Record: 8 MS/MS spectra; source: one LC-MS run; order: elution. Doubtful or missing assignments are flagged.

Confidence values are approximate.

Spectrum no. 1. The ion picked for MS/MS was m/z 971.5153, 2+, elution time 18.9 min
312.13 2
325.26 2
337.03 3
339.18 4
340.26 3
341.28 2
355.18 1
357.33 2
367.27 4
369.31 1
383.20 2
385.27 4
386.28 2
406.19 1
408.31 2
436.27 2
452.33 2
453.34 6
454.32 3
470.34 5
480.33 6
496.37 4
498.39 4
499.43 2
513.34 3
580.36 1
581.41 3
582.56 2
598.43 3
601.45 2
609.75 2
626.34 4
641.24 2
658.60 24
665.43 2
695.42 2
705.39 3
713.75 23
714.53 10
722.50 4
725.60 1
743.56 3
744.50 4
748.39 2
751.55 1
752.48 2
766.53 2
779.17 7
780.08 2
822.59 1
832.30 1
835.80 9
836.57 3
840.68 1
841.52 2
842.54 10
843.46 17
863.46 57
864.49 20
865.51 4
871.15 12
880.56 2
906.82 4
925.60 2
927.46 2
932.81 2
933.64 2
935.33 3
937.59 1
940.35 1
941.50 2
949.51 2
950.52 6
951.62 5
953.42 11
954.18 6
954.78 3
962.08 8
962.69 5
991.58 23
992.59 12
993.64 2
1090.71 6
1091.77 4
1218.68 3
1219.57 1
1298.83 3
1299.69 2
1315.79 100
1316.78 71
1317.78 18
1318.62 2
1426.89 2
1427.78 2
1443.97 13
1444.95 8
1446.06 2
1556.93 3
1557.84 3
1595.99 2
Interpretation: EAALLQPQVKPTSTAC(cam)AR isolated at M+1
Match probability: 0.98
Mods: carbamidomethylation on C16
Monoisotopic mass: 1940.0149 Da
Bonds covered: 11 of 17
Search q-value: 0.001
From protein: Uncharacterized protein (Tb07.28B13.610, Q57WG1)
Species: Trypanosoma brucei
Neutral mass: 1941.016 Da (M+1 peak)
Order not shown by the fragments: E1-A2, S13-R18
Annotation:
| m/z | ion |
|---|---|
| 367.27 | b4-H2O |
| 385.27 | b4 |
| 470.34 | a5 |
| 480.33 | b5-H2O |
| 496.37 | y9 2+ |
| 498.39 | b5 |
| 499.43 | b5 13C |
| 598.43 | a6 |
| 626.34 | b6 |
| 658.60 | y12 2+ |
| 665.43 | y6 |
| 695.42 | a7 |
| 705.39 | b7-H2O |
| 713.75 | y13-H2O 2+ |
| 722.50 | y13 2+ |
| 766.53 | y7 |
| 779.17 | y14 2+ |
| 835.80 | y15 2+ |
| 863.46 | y8 |
| 864.49 | y8 13C |
| 871.15 | y16 2+ |
| 933.64 | b9-NH3 |
| 950.52 | b9 |
| 962.08 | p-H2O 2+ |
| 991.58 | y9 |
| 992.59 | y9 13C |
| 1090.71 | y10 |
| 1091.77 | y10 13C |
| 1218.68 | y11 |
| 1219.57 | y11 13C |
| 1298.83 | y12-NH3 |
| 1299.69 | y12-NH3 13C |
| 1315.79 | y12 |
| 1316.78 | y12 13C |
| 1426.89 | y13-NH3 |
| 1427.78 | y13-NH3 13C |
| 1443.97 | y13 |
| 1444.95 | y13 13C |
| 1556.93 | y14 |
| 1557.84 | y14 13C |

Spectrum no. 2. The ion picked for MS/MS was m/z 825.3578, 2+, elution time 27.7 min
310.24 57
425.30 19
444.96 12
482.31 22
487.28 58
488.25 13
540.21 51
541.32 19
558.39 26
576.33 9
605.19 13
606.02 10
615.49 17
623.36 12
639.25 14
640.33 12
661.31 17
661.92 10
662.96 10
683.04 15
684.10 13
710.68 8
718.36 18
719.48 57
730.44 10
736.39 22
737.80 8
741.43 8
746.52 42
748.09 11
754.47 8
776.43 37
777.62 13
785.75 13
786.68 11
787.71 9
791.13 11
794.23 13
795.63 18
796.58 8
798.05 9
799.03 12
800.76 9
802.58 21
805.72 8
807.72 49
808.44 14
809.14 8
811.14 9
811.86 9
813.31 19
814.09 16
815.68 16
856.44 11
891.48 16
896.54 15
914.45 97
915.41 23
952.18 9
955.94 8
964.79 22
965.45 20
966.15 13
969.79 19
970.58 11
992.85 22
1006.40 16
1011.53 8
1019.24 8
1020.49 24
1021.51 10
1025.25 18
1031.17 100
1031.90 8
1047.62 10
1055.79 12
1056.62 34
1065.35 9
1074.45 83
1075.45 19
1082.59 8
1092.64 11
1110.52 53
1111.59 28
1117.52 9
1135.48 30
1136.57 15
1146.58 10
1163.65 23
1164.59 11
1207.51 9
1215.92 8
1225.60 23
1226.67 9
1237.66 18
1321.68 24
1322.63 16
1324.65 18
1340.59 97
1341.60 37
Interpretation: GTGLWDEDHVN(deam)DYK
Match probability: 0.99
Mods: deamidation on N11
Monoisotopic mass: 1648.7005 Da
Mass error: +0.3 ppm
Bonds covered: 10 of 13
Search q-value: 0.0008
From protein: Uncharacterized protein (Tb05.45E22.420, Q57Z37)
Species: Trypanosoma brucei
Neutral mass: 1648.701 Da
Order not shown by the fragments: G1-T2, G3-L4, Y13-K14
Annotation:
| m/z | ion |
|---|---|
| 310.24 | y2 |
| 425.30 | y3 |
| 487.28 | a5 |
| 540.21 | y4 |
| 541.32 | y4 13C |
| 639.25 | y5 |
| 661.31 | y10 2+ |
| 741.43 | b7-H2O |
| 746.52 | y12 2+ |
| 776.43 | y6 |
| 777.62 | y6 13C |
| 856.44 | b8-H2O |
| 891.48 | y7 |
| 1011.53 | b9 |
| 1020.49 | y8 |
| 1021.51 | y8 13C |
| 1110.52 | b10 |
| 1111.59 | b10 13C |
| 1117.52 | y9-H2O |
| 1135.48 | y9 |
| 1136.57 | y9 13C |
| 1207.51 | b11-H2O |
| 1225.60 | b11 |
| 1226.67 | b11 13C |
| 1321.68 | y10 |
| 1340.59 | b12 |
| 1341.60 | b12 13C |

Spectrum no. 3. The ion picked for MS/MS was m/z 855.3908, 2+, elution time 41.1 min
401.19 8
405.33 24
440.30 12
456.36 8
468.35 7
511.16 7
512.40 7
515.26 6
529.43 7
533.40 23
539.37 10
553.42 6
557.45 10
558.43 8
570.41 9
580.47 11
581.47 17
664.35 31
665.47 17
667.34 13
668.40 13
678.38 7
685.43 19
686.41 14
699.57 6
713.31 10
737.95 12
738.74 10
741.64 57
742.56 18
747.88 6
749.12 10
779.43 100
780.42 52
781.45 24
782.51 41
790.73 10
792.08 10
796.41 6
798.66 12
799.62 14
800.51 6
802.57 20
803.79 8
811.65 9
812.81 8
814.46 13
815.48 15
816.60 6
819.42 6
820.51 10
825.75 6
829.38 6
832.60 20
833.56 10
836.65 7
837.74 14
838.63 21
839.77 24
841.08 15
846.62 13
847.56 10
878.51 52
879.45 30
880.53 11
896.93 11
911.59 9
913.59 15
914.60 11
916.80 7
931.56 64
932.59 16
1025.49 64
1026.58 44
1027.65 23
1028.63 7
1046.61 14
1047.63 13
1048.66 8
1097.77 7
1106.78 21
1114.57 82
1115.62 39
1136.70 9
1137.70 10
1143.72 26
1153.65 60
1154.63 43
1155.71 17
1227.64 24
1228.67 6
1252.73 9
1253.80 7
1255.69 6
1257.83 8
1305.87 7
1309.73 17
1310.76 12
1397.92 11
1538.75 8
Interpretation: LDGN(deam)GVQFVDMQTER
Match probability: 0.95
Mods: deamidation on N4
Monoisotopic mass: 1708.7726 Da
Mass error: -3.3 ppm
Bonds covered: 10 of 14
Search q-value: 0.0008
From protein: Uncharacterized protein (Tb11.47.0024, Q387C7)
Species: Trypanosoma brucei
Neutral mass: 1708.767 Da
Order not shown by the fragments: L1-D2, G3-N4, T13-R15
Annotation:
| m/z | ion |
|---|---|
| 401.19 | b4 |
| 405.33 | y3 |
| 440.30 | b5-H2O |
| 515.26 | y4-H2O |
| 529.43 | a6 |
| 533.40 | y4 |
| 539.37 | b6-H2O |
| 557.45 | b6 |
| 664.35 | y5 |
| 665.47 | y5 13C |
| 667.34 | b7-H2O |
| 668.40 | b7-NH3 |
| 685.43 | b7 |
| 741.64 | y13 2+ |
| 779.43 | y6 |
| 780.42 | y6 13C |
| 814.46 | b8-H2O |
| 815.48 | b8-NH3 |
| 816.60 | b8-NH3 13C |
| 832.60 | b8 |
| 833.56 | b8 13C |
| 846.62 | p-H2O 2+ |
| 878.51 | y7 |
| 879.45 | y7 13C |
| 913.59 | b9-H2O |
| 914.60 | b9-H2O 13C |
| 931.56 | b9 |
| 932.59 | b9 13C |
| 1025.49 | y8 |
| 1026.58 | y8 13C |
| 1046.61 | b10 |
| 1153.65 | y9 |
| 1154.63 | y9 13C |
| 1252.73 | y10 |
| 1253.80 | y10 13C |
| 1305.87 | b12 |
| 1309.73 | y11 |
| 1310.76 | y11 13C |

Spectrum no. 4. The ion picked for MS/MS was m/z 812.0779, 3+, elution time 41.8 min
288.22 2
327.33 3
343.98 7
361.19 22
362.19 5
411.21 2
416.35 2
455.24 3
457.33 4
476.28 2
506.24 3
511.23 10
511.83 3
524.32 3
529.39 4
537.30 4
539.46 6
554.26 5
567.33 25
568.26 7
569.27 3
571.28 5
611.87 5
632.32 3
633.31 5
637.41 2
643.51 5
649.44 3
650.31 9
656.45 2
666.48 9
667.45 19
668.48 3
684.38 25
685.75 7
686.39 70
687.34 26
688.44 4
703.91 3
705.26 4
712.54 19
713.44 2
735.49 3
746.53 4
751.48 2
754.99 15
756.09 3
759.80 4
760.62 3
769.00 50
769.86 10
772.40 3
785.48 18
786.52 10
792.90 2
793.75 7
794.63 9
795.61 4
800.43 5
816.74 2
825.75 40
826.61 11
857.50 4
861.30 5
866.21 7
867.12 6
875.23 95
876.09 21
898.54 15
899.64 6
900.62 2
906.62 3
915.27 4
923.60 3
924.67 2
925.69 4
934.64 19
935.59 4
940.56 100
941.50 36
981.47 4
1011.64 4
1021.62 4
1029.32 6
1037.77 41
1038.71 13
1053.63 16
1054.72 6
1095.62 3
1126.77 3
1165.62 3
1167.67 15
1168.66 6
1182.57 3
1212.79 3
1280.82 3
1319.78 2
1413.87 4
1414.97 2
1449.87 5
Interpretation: RVSSHPAGGGN(deam)GGSSNLLVPLDWR
Match probability: 0.90
Mods: deamidation on N11
Monoisotopic mass: 2433.2149 Da
Mass error: -1.3 ppm
Bonds covered: 13 of 23
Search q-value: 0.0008
From protein: 50S ribosomal protein L2, putative (Tb05.27M3.500, Q57Z57)
Species: Trypanosoma brucei
Neutral mass: 2433.212 Da
Order not shown by the fragments: R1-H5, P6-A7, S15-N16, W23-R24
Annotation:
| m/z | ion |
|---|---|
| 361.19 | y2 |
| 362.19 | y2 13C |
| 476.28 | y3 |
| 511.23 | b11 2+ |
| 567.33 | b5 |
| 571.28 | y4-H2O |
| 611.87 | b14 2+ |
| 650.31 | y11 2+ |
| 686.39 | y5 |
| 687.34 | y5 13C |
| 712.54 | b16 2+ |
| 735.49 | b7 |
| 769.00 | b17 2+ |
| 785.48 | y6 |
| 786.52 | y6 13C |
| 825.75 | b18 2+ |
| 875.23 | b19 2+ |
| 898.54 | y7 |
| 899.64 | y7 13C |
| 906.62 | b10 |
| 923.60 | b20 2+ |
| 934.64 | y19 2+ |
| 1011.64 | y8 |
| 1021.62 | b11 |
| 1037.77 | b22 2+ |
| 1212.79 | y10 |
| 1413.87 | y13 |
| 1414.97 | y13 13C |

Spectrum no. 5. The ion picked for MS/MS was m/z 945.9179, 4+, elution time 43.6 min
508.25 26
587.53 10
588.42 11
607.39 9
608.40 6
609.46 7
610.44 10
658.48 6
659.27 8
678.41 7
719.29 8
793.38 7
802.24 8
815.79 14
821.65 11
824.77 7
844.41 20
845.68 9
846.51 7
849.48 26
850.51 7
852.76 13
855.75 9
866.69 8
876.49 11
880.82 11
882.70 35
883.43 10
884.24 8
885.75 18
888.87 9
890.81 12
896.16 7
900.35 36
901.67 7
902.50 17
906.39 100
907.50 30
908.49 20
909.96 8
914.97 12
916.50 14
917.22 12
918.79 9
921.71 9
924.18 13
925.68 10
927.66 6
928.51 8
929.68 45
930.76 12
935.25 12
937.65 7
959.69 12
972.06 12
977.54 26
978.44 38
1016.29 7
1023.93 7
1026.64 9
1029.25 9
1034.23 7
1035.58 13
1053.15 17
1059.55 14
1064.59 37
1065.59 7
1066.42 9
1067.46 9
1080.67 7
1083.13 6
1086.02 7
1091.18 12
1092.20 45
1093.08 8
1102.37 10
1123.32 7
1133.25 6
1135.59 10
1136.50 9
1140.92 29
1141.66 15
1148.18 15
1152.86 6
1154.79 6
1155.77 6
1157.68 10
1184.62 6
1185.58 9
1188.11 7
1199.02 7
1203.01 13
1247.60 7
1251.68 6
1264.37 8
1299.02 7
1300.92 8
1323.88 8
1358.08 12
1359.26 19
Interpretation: LLLHTFADDESDMKDTHDVEGC(cam)DASAGGNAVFGER isolated at M+1
Match probability: 0.75
Not ruled out: LLLHTFADDESDMKDTHDVEGC(cam)DASAGGN(deam)AVFGER, 0.25
The 1 Da shift has two readings: isotope or deamidation.
From protein: Uncharacterized protein (Tb07.5F10.330, Q57UQ0)
Species: Trypanosoma brucei
Neutral mass: 3779.642 Da (M+1 peak)
Annotation for the first candidate:
| m/z | ion |
|---|---|
| 508.25 | y4 |
| 607.39 | y5 |
| 678.41 | y6 |
| 849.48 | y8 |
| 850.51 | y8 13C |
| 866.69 | b15 2+ |
| 882.70 | b23 3+ |
| 917.22 | b16 2+ |
| 977.54 | y10 |
| 1026.64 | b9 |
| 1064.59 | y11 |
| 1065.59 | y11 13C |
| 1135.59 | y12 |
| 1185.58 | b21 2+ or y33 3+ |

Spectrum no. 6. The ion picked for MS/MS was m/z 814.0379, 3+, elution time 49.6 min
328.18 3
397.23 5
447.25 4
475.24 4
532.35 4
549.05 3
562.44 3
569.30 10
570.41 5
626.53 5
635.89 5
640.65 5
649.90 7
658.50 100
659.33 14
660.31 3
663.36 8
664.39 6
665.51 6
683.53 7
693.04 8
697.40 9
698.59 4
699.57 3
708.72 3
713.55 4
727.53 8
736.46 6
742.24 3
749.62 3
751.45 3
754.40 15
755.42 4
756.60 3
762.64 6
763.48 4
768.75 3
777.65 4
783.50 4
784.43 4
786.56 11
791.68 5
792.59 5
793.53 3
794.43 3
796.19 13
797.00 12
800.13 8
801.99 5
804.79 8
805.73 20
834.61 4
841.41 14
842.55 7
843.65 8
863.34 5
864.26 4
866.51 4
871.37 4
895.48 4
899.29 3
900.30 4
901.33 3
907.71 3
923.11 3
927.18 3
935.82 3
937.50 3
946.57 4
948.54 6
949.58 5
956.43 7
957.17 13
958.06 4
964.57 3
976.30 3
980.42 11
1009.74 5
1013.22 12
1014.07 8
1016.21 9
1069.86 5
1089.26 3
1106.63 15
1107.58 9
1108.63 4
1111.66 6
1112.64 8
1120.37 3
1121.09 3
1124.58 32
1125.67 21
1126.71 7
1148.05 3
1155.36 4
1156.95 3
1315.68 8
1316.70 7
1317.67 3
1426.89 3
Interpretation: EATLIDNHMVPDDFSGGAFM(ox)QK isolated at M+1
Match probability: 0.98
Mods: oxidation on M20
Monoisotopic mass: 2438.0882 Da
Bonds covered: 7 of 21
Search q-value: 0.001
From protein: 3-hydroxyacyl-CoA dehydrogenase C-terminal domain-containing protein (Tb10.70.3190, Q38BJ2)
Species: Trypanosoma brucei
Neutral mass: 2439.092 Da (M+1 peak)
Order not shown by the fragments: E1-L4, D6-V10, P11-F14, G17-A18, F19-K22
Annotation:
| m/z | ion |
|---|---|
| 397.23 | b4-H2O |
| 569.30 | y4 |
| 570.41 | y4 13C |
| 658.50 | y12 2+ |
| 697.40 | y6 |
| 698.59 | y6 13C |
| 754.40 | y7 |
| 755.42 | y7 13C |
| 800.13 | b14 2+ |
| 841.41 | y8 |
| 842.55 | y8 13C |
| 843.65 | b15 2+ |
| 956.43 | y17 2+ |
| 1013.22 | y18 2+ |
| 1106.63 | b10-H2O |
| 1124.58 | b10 |
| 1125.67 | b10 13C |
| 1315.68 | y12 |
| 1316.70 | y12 13C |

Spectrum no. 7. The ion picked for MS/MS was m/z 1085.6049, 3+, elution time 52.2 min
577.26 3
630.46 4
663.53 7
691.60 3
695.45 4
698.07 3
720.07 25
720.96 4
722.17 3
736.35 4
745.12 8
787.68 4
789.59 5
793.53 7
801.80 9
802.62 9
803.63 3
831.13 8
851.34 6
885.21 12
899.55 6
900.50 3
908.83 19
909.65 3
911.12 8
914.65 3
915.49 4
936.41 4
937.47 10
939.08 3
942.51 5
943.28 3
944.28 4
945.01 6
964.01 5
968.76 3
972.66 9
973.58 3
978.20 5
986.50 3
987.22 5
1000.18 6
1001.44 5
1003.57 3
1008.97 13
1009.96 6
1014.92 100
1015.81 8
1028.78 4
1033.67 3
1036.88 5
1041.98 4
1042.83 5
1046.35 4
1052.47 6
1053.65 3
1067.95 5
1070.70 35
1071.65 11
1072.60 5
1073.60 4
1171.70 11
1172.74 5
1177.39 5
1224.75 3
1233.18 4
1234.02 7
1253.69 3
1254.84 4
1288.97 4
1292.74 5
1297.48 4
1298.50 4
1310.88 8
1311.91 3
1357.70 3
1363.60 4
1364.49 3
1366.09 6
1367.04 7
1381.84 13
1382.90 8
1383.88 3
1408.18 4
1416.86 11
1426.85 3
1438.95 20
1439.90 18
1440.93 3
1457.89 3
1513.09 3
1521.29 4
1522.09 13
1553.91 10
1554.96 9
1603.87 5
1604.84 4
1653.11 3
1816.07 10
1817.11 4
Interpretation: VLPLTHQLN(deam)AHTYIVDGPITPESVELLRK
Match probability: 0.45
Not ruled out: VLPLTHQLNAHTYIVDGPITPESVELLRK isolated at M+1, 0.35; VLPLTHQ(deam)LNAHTYIVDGPITPESVELLRK, 0.10
The 1 Da shift has two readings: isotope or deamidation.
From protein: Pentacotripeptide-repeat region of PRORP domain-containing protein (Tb03.26J7.930, Q580I7)
Species: Trypanosoma brucei
Neutral mass: 3253.793 Da
Annotation for the first candidate:
| m/z | ion |
|---|---|
| 720.07 | y13 2+ |
| 789.59 | b7 |
| 801.80 | b14 2+ |
| 937.47 | b17 2+ |
| 1014.92 | y27 3+ |
| 1070.70 | y9 |
| 1171.70 | y10 |
| 1172.74 | y10 13C |
| 1381.84 | y12 |
| 1382.90 | y12 13C |
| 1416.86 | y25 2+ |
| 1438.95 | y13 |
| 1439.90 | y13 13C |
| 1522.09 | y27 2+ |
| 1553.91 | y14 |
| 1653.11 | y15 |

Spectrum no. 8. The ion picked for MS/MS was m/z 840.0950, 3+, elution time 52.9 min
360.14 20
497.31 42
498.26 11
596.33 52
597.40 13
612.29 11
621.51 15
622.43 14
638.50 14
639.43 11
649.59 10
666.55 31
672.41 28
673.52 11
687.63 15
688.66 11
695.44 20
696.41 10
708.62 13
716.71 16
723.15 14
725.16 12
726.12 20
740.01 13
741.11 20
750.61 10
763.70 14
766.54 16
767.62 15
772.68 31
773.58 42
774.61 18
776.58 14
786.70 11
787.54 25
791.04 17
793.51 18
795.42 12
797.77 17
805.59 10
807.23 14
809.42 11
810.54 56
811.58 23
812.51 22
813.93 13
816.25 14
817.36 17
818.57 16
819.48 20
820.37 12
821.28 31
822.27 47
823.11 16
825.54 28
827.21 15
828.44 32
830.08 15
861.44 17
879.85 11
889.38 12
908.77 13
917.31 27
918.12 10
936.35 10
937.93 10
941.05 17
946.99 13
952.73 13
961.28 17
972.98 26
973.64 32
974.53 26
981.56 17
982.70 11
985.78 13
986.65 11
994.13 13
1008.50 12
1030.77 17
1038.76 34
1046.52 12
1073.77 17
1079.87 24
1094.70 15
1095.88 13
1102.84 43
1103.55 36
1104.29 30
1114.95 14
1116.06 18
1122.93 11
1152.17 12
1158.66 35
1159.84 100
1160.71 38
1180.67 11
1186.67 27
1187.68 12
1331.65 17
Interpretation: AKLENQLFEITQEYDVVHAGGR isolated at M+1
Match probability: 0.90
Mods: none
Monoisotopic mass: 2516.2660 Da
Bonds covered: 13 of 21
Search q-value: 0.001
From protein: Uncharacterized protein (Tb03.5L5.840, Q580R5)
Species: Trypanosoma brucei
Neutral mass: 2517.263 Da (M+1 peak)
Order not shown by the fragments: A1-K2, L3-E4, Q6-F8, T11-Q12, A19-R22
Annotation:
| m/z | ion |
|---|---|
| 360.14 | y4 |
| 497.31 | y5 |
| 498.26 | y5 13C |
| 596.33 | y6 |
| 597.40 | y6 13C |
| 666.55 | y12 2+ |
| 695.44 | y7 |
| 696.41 | y7 13C |
| 708.62 | b12 2+ |
| 723.15 | y13 2+ |
| 787.54 | y14 2+ |
| 810.54 | y8 |
| 811.58 | y8 13C |
| 973.64 | y9 |
| 981.56 | y17 2+ |
| 1038.76 | y18 2+ |
| 1073.77 | b9 |
| 1079.87 | b18 2+ |
| 1102.84 | y10 or y19 2+ |
| 1159.84 | y20 2+ |
| 1186.67 | b10 |
| 1187.68 | b10 13C |
| 1331.65 | y12 |

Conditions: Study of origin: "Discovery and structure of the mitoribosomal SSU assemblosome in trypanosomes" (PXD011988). The biological source of the sample is Trypanosoma brucei brucei TREU927. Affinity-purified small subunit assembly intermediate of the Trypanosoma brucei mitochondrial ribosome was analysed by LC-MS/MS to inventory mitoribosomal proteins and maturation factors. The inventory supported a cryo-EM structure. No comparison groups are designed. The sample: strain: TREU927; material: affinity-purified mitoribosomal small subunit assembly intermediate. The digest was prepared with trypsin. Acquired on LTQ Orbitrap Elite. MS2 resolution: low (0.5 m/z tolerance).